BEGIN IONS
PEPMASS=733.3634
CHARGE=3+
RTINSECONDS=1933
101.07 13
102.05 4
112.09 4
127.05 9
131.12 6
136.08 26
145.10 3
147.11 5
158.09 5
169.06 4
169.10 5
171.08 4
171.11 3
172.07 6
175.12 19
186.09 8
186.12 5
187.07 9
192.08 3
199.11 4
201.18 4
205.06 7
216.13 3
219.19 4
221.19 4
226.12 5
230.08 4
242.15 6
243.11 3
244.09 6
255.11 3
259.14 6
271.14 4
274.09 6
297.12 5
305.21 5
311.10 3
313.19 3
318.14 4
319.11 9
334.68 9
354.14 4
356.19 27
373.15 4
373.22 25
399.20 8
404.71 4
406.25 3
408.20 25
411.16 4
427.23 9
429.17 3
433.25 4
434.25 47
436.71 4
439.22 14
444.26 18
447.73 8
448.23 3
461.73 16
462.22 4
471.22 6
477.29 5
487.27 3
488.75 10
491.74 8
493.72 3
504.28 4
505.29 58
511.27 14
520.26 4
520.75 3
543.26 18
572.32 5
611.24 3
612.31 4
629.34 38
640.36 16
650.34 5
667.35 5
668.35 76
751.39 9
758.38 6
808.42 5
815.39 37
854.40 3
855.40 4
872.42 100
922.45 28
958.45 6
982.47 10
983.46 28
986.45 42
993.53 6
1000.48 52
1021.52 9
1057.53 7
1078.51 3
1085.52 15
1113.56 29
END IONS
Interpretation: [iTRAQ8plex]-EAYM[Oxidation]GNVLQGGEGQAPTR
Posterior probability: 99%
Mods: an iTRAQ 8-plex tag on the N-terminus and oxidation on M4
Formula: C85[13C]7H148N27[15N]O32S
Calculated mass: 2197.0740 Da
Mass error: -2.6 ppm
Explained intensity: 79%
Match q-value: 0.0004
Protein match: Acetyl-CoA acetyltransferase, mitochondrial (ACAT1, A0A8C2RP62)
Position in protein: 128-145
Assignments:
y_1	175.12
y_3	373.22
y_4	444.26
y_5	572.32
y_6	629.34
y_7	758.38
y_8^2	408.20
y_9^2	436.71
y_10	1000.48
y_11	1113.56
b_1	434.25
b_2	505.29
b_3	668.35
b_4	815.39
b_5	872.42
b_6	986.45
b_7	1085.52
y_1-NH3	158.09
y_2-NH3	259.14
y_3-NH3	356.19
y_4-NH3	427.23
y_6-NH3	612.31
y_8-H2O^2	399.20
y_9-NH3	855.40
y_10-H2O	982.47
y_10-NH3	983.46
y_10-H2O^2	491.74
b_2-H2O	487.27
b_3-H2O	650.34
b_4-CH4SO	751.39
b_5-CH4SO	808.42
b_5-H2O	854.40
b_6-CH4SO	922.45
b_7-CH4SO	1021.52
a_2	477.29
a_3	640.36
a_6	958.45
a_7	1057.53
int. GE-H2O	169.06
int. AP	169.10
int. PT-CO	171.11
int. GN	172.07
int. QG	186.09
int. GE	187.07
int. PT	199.11
int. M[Oxidation]G	205.06
int. LQ	242.15
int. QGG	243.11
int. GGE	244.09
int. GNV	271.14
int. YM[Oxidation]	311.10
int. M[Oxidation]GN	319.11
imm(Q)	101.07
imm(E)	102.05
imm(R-NH3)	112.09
imm(Y)	136.08

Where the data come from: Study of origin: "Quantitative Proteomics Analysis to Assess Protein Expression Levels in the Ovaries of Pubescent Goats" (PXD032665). Taxonomy: Capra hircus. Sample conditions: strain: Anhui white goat; material: ovary; itraq mix: prepubertal and pubertal ovaries. Protease for the digest: trypsin. For these measurements the instrument was Q Exactive HF.